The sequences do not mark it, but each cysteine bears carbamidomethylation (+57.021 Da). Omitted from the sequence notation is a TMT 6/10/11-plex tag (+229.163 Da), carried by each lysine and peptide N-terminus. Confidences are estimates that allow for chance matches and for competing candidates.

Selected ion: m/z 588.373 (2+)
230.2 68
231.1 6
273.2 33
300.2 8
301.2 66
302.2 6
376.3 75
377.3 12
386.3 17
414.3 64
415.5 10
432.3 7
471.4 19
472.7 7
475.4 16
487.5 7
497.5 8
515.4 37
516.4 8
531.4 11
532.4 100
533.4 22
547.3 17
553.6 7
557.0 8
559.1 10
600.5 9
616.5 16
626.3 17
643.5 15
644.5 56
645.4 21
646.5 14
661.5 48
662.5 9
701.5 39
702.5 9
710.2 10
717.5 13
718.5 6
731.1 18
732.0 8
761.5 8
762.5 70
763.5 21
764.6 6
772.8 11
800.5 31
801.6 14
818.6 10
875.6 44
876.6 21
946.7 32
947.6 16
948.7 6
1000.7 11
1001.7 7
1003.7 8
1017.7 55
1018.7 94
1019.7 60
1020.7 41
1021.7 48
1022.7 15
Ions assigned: a1 273.2; b1 301.2; y1 376.3; y1 iso1 377.3; a2 386.3; b2 414.3; b2 iso1 415.5; y2 475.4; a3 487.5; b3 515.4; b3 iso1 516.4; y3 532.4; y3 iso1 533.4; b4-H2O 626.3; b4 644.5; b4 iso1 645.4; y4 661.5; y4 iso1 662.5; b5 701.5; b5 iso1 702.5; y5 762.5; y5 iso1 763.5; b6 800.5; b6 iso1 801.6; y6 875.6; y6 iso1 876.6
What it could be: {"ALTEGVK": "firm"}
Chemical formula: C47[13C]8H96N10[15N]2O15
Theoretical neutral mass: 1174.7327 Da
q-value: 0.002
Source protein: Magnesium chelatase (PCAL00307_LOCUS2124, A0A7S3ZL29)
Species: Pelagomonas calceolata
Precursor neutral mass: 1174.731 Da

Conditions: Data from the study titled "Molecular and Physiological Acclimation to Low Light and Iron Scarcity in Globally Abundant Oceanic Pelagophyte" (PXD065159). This one is from Pelagomonas calceolata. The sample: strain: CCMP1756; material: cells; medium: Aquil synthetic seawater; mixed conditions: iron replete, deplete and resupply at high and low light, day and night, plus pooled reference; fraction: 10. The enzyme used for digestion was trypsin. The instrument in this experiment was LTQ Orbitrap Velos; ions were fragmented by CID. Fragment masses are of low resolution, good to about 0.5 m/z.